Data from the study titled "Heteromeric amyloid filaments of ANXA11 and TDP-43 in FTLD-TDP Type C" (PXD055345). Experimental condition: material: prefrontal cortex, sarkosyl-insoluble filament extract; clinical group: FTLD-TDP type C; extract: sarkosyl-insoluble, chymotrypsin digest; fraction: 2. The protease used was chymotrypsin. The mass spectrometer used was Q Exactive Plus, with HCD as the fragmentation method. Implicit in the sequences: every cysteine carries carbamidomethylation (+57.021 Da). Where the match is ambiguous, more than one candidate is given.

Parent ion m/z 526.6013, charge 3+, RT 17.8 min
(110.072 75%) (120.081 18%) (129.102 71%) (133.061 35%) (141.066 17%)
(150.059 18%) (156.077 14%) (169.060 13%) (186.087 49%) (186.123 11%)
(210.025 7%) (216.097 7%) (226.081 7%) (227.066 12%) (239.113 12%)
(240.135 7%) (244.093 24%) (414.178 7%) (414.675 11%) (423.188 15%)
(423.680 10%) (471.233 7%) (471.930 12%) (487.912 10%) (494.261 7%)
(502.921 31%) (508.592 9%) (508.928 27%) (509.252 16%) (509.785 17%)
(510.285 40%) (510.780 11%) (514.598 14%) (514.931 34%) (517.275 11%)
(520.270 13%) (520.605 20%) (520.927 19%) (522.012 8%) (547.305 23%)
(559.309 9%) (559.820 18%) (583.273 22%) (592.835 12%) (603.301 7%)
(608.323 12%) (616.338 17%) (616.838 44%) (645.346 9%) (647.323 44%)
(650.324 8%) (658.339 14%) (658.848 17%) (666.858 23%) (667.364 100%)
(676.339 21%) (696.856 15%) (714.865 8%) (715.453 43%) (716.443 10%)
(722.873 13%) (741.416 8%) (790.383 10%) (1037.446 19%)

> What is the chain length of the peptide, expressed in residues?
Peptide length = 14 residues.

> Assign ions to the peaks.
150.059 is y(1) +M | 547.305 is y(5) | 676.339 is y(6) +E | 790.383 is y(7) +N | 1037.446 is y(9) +CS | 583.273 is y(10) 2+ +K | 647.323 is y(11) 2+ +K | 696.856 is y(12) 2+ +V | 502.921 is y(13) 3+ +N | 186.087 is b(2) +AN | 658.339 is b(12) 2+ | 714.865 is b(13) 2+ +L | 169.060 is b(2)-NH3 | 520.605 is prec-H2O 3+ | 520.927 is prec-NH3 3+

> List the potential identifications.
ANVKKCSNEGRALM
Estimated probability: 0.99
Other possibilities: none